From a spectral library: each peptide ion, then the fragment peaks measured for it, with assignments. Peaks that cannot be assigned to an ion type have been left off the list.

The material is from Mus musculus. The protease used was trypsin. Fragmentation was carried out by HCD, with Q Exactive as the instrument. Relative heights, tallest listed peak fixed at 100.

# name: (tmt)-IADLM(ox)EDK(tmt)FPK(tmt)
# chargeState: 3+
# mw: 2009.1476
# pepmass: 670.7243
      m/z  Int. (%)       Ion
=============================
 120.0809         9 F immonium
 230.1700       100 cleaved tag
 315.2590        17       a1+
 343.2540        17       b1+
 376.2753        26       y1+
 414.2910        10       b2+
 473.3282        38       y2+
 489.3308        29      y4++
 529.3182        29       b3+
 546.8452         4      y5++
 620.3958         7       y3+
 642.4030         6       b4+
 649.3895        18 precursor-CH4SO+++
 969.5070        10 b7-CH4SO+
//
ID confidence: high, 99%

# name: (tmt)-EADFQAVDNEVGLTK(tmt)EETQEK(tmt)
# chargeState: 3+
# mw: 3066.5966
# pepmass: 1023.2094
      m/z  Int. (%)       Ion
=============================
 120.0812         9 F immonium
 230.1706       100 cleaved tag
 331.2181        12       a1+
 359.2134        23       b1+
 376.2765        41       y1+
 430.2506        16       b2+
 505.3197        10       y2+
 545.2781        78       b3+
 675.3859         4      y7++
 692.3470        13       b4+
 734.4241         8       y4+
 810.9612         7     y10++
 820.4039        27       b5+
 863.4623        11       y5+
 891.4407        22       b6+
 990.5111        14       b7+
 992.5114        12       y6+
1017.2037         4 precursor-H2O+++
1017.5400        11 precursor-NH3+++
1105.5361        15       b8+
1348.6143         8      b10+
1447.6992         7      b11+
//
ID confidence: high, 99%